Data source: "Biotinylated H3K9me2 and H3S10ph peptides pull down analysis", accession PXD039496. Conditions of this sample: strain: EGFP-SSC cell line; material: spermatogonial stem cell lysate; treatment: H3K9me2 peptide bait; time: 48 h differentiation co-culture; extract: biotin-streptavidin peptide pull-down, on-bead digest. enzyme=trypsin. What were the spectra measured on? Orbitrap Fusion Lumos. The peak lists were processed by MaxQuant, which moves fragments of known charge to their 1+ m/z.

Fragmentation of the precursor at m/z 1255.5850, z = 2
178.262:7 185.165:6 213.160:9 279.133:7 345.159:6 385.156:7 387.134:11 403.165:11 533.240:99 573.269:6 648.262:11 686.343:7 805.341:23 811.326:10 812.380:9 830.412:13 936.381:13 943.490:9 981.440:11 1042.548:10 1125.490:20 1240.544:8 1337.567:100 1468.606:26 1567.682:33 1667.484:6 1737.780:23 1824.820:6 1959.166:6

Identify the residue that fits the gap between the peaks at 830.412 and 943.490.
The gap amounts to 113.078; the matching residue is leucine or isoleucine (L/I) at residue mass 113.084.

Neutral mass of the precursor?
Multiplying (m/z − 1.00728) by 2 gives a neutral mass of 2509.155 Da.

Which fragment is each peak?
y(4)+ 533.240; y(5)+ +D 648.262; y(6)+ +Y 811.326; y(8)+ +GI 981.440; y(10)+ +GS 1125.490; y(12)+ +PD 1337.567; y(13)+ +M 1468.606; y(14)+ +V 1567.682; y(16)+ +GI 1737.780; y(17)+ +S 1824.820; b(2)+ +VL 213.160; b(6)+ 686.343; b(8)+ +SG 830.412; b(9)+ +I 943.490; b(10)+ +V 1042.548; a(2)+ 185.165; C[Carbamidomethyl]LA internal 345.159; LEC[Carbamidomethyl]-H2O internal 385.156; PC[Carbamidomethyl]E internal 387.134; LEC[Carbamidomethyl] internal 403.165

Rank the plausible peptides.
VLEC[Carbamidomethyl]LASGIVMPDGSGIYDPC[Carbamidomethyl]EK [98%]

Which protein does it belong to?
Interleukin enhancer-binding factor 3 (Ilf3, Q9Z1X4), residues 275 to 297.

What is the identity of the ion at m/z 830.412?
m/z 830.412 corresponds to b(8)+, i.e. the first 8 residues (VLECLASG), charge 1+.